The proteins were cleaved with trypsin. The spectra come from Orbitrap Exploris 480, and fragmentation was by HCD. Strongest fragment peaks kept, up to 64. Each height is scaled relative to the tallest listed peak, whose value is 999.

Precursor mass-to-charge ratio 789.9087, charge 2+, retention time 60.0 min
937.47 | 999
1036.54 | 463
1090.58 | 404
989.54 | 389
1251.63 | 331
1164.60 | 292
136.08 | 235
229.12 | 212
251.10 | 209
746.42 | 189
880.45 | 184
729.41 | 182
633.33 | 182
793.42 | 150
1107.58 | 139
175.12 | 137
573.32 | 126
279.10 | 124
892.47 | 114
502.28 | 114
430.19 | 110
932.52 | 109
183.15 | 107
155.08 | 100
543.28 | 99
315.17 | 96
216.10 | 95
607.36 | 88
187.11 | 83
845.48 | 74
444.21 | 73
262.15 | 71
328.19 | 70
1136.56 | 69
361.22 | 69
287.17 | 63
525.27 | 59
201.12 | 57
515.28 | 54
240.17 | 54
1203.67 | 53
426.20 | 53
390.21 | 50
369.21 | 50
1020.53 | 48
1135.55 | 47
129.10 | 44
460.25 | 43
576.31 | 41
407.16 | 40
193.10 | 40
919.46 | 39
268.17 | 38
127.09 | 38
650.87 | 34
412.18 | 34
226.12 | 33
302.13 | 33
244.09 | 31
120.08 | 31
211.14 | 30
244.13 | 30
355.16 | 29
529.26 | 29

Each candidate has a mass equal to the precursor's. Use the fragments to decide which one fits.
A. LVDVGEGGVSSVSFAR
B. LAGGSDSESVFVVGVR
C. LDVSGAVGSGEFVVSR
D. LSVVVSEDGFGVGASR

C: LDVSGAVGSGEFVVSR. Count the b and y ions that match: 3 for A, 1 for B, 14 for C and 4 for D.

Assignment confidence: 99%
Interpreted peaks: 175.12 = y1, 262.15 = y2, 361.22 = y3, 607.36 = y5, 793.42 = y7, 880.45 = y8, 937.47 = y9, 1036.54 = y10, 1107.58 = y11, 1164.60 = y12, 1251.63 = y13, 229.12 = b2, 328.19 = b3, 543.28 = b6, 919.46 = y9-H2O, 525.27 = b6-H2O, 201.12 = a2, 515.28 = a6, 187.11 = int(VS), 216.10 = int(SGA), 226.12 = int(VSG-H2O), 244.13 = int(VSG), 302.13 = int(DVS), 315.17 = int(VSGA), 120.08 = imm. F
Likely also present: DYYDQYGVAPMVR [z=2] - 279.10 = b2, 502.28 = y4, 573.32 = y5, 729.41 = y7, 892.47 = y8, 1020.53 = y9, 1135.55 = y10